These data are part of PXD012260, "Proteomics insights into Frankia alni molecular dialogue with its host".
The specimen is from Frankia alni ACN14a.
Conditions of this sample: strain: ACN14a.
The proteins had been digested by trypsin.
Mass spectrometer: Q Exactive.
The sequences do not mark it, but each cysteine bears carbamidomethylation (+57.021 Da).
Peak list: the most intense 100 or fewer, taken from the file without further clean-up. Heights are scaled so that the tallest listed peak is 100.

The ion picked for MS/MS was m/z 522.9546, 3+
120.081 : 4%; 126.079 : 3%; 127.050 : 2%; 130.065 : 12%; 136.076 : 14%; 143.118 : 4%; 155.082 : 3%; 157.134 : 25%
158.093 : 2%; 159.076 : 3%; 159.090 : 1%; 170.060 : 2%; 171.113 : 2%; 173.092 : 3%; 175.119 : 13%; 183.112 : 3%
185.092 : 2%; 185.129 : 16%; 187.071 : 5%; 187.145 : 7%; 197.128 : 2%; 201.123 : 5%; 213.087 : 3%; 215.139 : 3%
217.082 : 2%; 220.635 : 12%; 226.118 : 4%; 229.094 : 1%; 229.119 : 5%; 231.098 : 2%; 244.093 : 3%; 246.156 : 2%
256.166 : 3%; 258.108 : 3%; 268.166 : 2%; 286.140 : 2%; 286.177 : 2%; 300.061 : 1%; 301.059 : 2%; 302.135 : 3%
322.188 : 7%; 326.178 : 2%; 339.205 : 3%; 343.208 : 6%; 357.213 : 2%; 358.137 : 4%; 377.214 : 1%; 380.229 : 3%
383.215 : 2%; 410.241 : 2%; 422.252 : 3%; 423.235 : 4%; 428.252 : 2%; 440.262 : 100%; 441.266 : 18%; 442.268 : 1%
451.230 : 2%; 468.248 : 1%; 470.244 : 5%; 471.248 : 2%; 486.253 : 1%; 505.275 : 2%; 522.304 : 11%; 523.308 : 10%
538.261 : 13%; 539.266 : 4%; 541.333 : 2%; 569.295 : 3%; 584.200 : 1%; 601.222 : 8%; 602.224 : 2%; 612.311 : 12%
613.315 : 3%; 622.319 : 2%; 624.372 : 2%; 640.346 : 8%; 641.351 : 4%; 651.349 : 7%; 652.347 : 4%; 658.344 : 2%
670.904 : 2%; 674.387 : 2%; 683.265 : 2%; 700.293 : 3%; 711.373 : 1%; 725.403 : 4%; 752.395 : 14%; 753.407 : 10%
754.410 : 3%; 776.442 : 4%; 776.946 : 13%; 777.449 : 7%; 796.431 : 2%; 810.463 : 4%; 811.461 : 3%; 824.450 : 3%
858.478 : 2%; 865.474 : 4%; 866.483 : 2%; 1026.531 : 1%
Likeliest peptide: ALATALTEALGDPPAR
Probability: 99%
Modified residues: none | Elemental formula: C68H115N19O23 | Calculated mass: 1565.8413 Da | Mass error: +0.4 ppm | Bond coverage: 11 of 15 | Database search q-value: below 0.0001 | Protein match: Mycothiol acetyltransferase (mshD, Q0RS64) | Organism: Frankia alni | Residues whose order the peaks leave open: A1-L2, T7-E8, A9-L10, G11-D12
Peak identities: 175.119 [y(1)]; 246.156 [y(2)]; 343.208 [y(3)]; 440.262 [y(4)]; 220.635 [y(4)^2]; 612.311 [y(6)]; 796.431 [y(8)]; 1026.531 [y(10)]; 185.129 [b(2)]; 256.166 [b(3)]; 357.213 [b(4)]; 428.252 [b(5)]; 541.333 [b(6)]; 158.093 [y(1)-17]; 422.252 [y(4)-18]; 423.235 [y(4)-17]; 538.261 [y(5)-17]; 339.205 [b(4)-18]; 410.241 [b(5)-18]; 624.372 [b(7)-18]; 753.407 [b(8)-18]; 824.450 [b(9)-18]; 157.134 [a(2)]; 143.118 [internal LG-28]; 155.082 [internal AT-18]; 171.113 [internal LG]; 173.092 [internal AT]; 185.092 [internal DP-28]; 187.145 [internal LT-28]; 197.128 [internal LT-18]; 213.087 [internal DP]; 215.139 [internal LT]; 231.098 [internal TE]; 268.166 [internal LAT-18]; 286.140 [internal LGD]; 286.177 [internal LAT]; 302.135 [internal TEA]; 441.266 [y(4)+i]; 442.268 [y(4)+2i]; 539.266 [y(5)-17+i]; 613.315 [y(6)+i]; 754.410 [b(8)-18+i]
Probably mixed in: DQNNEVITLSEFR (3+, m/z 522.26): 244.093 [b(2)]; 322.188 [y(2)]; 358.137 [b(3)]; 451.230 [y(3)]; 601.222 [b(5)]; 651.349 [y(5)]; 700.293 [b(6)]; 752.395 [y(6)]; 865.474 [y(7)]